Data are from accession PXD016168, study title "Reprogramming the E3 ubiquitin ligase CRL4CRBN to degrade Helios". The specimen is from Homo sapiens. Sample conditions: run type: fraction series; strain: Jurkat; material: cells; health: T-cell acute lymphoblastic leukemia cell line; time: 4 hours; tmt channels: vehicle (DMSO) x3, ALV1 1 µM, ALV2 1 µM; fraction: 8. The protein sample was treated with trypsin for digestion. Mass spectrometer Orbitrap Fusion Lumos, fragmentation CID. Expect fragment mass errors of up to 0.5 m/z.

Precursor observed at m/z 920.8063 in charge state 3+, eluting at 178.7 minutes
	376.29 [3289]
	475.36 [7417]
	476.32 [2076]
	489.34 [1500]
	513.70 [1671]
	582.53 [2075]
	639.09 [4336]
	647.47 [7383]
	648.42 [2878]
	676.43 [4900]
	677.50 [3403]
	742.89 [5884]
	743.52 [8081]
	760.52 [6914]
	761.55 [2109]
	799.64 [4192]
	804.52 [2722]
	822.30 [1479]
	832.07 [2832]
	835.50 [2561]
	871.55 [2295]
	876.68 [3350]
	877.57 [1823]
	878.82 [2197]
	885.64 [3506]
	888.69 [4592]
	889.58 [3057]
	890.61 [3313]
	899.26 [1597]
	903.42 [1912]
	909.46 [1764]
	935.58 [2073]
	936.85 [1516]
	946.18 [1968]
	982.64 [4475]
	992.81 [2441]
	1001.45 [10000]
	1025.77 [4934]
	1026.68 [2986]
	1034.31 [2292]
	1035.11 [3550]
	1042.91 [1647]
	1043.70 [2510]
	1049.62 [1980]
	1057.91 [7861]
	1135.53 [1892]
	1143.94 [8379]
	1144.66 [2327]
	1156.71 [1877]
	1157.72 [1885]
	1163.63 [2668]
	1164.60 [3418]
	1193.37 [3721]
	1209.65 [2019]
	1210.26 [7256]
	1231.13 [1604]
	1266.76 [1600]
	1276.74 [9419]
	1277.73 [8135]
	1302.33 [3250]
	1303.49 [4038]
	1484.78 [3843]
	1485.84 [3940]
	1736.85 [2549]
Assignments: 376.29 y1, 475.36 y2, 647.47 y4, 760.52 y5, 888.69 y6, 1025.77 y7, 513.70 y7++, 1156.71 y8, 1484.78 y11, 742.89 y11++, 799.64 y12++, 1042.91 y16++, 676.43 b4, 804.52 b5, 935.58 b6, 1049.62 b7, 1163.63 b8, 582.53 b8++, 1276.74 b9, 936.85 b14++, 1001.45 b15++, 1057.91 b16++, 1143.94 b18++, 1193.37 b19++, 871.55 y6-NH3, 1209.65 y9-H2O, 1034.31 y16-H2O++, 476.32 y2 M+1, 648.42 y4 M+1, 761.55 y5 M+1, 889.58 y6 M+1, 1026.68 y7 M+1, 1277.73 b9 M+1, 1485.84 y11 M+1
ID: (+229.16)-AFLDQMNNLPC(+57.02)AMHQIGDVK(+229.16)
ID confidence: 0.99
Mods: a TMT 6/10/11-plex tag on the N-terminus, carbamidomethylation on C11 and a TMT 6/10/11-plex tag on K20 | Chemical formula: C114[13C]8H196N30[15N]2O34S3 | Mass error: +0.3 ppm | Intensity explained: 62% | Bonds covered: 13 of 19 | Protein: Lysine-specific demethylase 5C (KDM5C, P41229) | Position in protein: 855-874 | Protein's organism: Homo sapiens | Stretches of unproven order: A1-D4, P10-A12, G17-D18